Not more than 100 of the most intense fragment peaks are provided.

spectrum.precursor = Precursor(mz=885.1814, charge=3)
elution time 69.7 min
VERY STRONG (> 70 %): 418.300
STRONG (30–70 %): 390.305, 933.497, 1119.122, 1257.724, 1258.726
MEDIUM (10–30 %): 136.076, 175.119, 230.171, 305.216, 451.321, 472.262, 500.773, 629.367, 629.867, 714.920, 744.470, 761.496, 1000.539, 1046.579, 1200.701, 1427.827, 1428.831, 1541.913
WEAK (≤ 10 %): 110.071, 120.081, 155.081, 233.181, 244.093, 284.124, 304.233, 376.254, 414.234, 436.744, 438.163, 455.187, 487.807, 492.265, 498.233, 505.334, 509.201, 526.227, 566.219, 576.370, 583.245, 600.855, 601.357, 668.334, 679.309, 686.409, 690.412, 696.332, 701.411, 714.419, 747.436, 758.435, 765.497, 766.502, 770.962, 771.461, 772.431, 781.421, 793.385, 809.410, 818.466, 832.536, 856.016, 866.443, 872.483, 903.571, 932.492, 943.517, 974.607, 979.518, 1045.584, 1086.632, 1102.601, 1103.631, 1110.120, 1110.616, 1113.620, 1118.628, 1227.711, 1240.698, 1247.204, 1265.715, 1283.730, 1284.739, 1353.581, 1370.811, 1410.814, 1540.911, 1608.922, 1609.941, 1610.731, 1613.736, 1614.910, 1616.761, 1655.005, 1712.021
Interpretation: [TMTpro]-LPGEGNAGLLGLGPEAAAPGK[TMTpro]R, probability 99%
PTMs: a TMTpro tag on the N-terminus and a TMTpro tag on K21
Chemical formula: C105[13C]14H199N29[15N]4O34
Error: +0.6 ppm
Intensity explained: 60%
Bond coverage: 16 of 21
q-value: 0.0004
Species: Homo sapiens
Stretches of unproven order: P2-E4, P14-E15, P19-K21
Ions assigned:
- y1, 175.119
- y4, 761.496
- y5, 832.536
- y6, 903.571
- y7, 974.607
- y7(2+), 487.807
- y9, 1200.701
- y9(2+), 600.855
- y10, 1257.724
- y10(2+), 629.367
- y11, 1370.811
- y12, 1427.827
- y12(2+), 714.419
- y13, 1540.911
- y13(2+), 770.962
- y15(2+), 856.016
- y21(2+), 1118.628
- b1, 418.300
- b4, 701.411
- b5, 758.435
- b6, 872.483
- b7, 943.517
- b8, 1000.539
- b9, 1113.620
- b11, 1283.730
- y4-NH3, 744.470
- y8-NH3, 1086.632
- y10-NH3, 1240.698
- y12-NH3, 1410.814
- y21-NH3(2+), 1110.120
- b11-H2O, 1265.715
- a1, 390.305
- internal-PG, 155.081
- internal-GEG, 244.093
- internal-PGE, 284.124
- internal-PGEGN, 455.187
- internal-PGEGNA, 526.227
- whole tag, 305.216
- y9(2+)+i, 601.357
- y10(2+)+i, 629.867
- y12(2+)+i, 714.920
- y13(2+)+i, 771.461
- y21-NH3(2+)+i, 1110.616
- y10+i, 1258.726
- b11+i, 1284.739
- y12+i, 1428.831

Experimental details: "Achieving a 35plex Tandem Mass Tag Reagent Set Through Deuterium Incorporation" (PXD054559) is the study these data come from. Species of origin: Homo sapiens. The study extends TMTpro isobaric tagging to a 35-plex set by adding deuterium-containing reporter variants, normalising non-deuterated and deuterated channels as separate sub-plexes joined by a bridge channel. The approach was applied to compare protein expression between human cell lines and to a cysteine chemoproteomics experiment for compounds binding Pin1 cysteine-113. Sample details: material: cells. The proteins were cleaved with trypsin. Method used for fragmentation: HCD.